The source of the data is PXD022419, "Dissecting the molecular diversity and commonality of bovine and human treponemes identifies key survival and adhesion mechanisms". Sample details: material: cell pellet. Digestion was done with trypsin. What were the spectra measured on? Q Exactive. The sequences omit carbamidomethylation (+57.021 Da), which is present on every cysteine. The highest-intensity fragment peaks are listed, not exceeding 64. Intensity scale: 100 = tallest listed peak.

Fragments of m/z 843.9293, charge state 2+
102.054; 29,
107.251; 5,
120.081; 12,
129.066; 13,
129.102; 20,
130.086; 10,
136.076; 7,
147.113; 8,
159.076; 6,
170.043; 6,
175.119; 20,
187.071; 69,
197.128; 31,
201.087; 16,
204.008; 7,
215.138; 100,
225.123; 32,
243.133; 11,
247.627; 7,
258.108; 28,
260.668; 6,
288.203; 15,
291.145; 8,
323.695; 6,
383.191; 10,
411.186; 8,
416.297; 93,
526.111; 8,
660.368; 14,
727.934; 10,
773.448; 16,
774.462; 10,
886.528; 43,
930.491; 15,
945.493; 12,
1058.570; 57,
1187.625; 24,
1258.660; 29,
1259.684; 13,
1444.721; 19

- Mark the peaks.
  [(102.054, "a(1)"), (129.102, "y(1)-H2O"), (130.086, "y(1)-NH3"), (147.113, "y(1)"), (159.076, "internal GE-CO"), (187.071, "internal GE"), (201.087, "internal EA"), (215.138, "a(2)"), (225.123, "b(2)-H2O"), (243.133, "b(2)"), (258.108, "internal GEA"), (411.186, "b(4)-H2O"), (416.297, "y(3)"), (660.368, "y(5)"), (773.448, "y(6)"), (886.528, "y(7)"), (1058.570, "y(9)"), (1187.625, "y(10)"), (1258.660, "y(11)"), (1444.721, "y(13)")]

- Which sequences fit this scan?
  - EIGEAEGDLLEDIRK (prob. 0.99)

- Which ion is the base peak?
  The annotation at m/z 215.138 is a(2), which stands for the first 2 residues (EI), charge 1+, minus CO.

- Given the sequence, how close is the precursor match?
  The m/z should be 843.9309 in theory, so the error is -1.9 ppm.

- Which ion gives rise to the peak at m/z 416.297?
  The identity of the m/z 416.297 peak is y(3): the last 3 residues (IRK), charge 1+.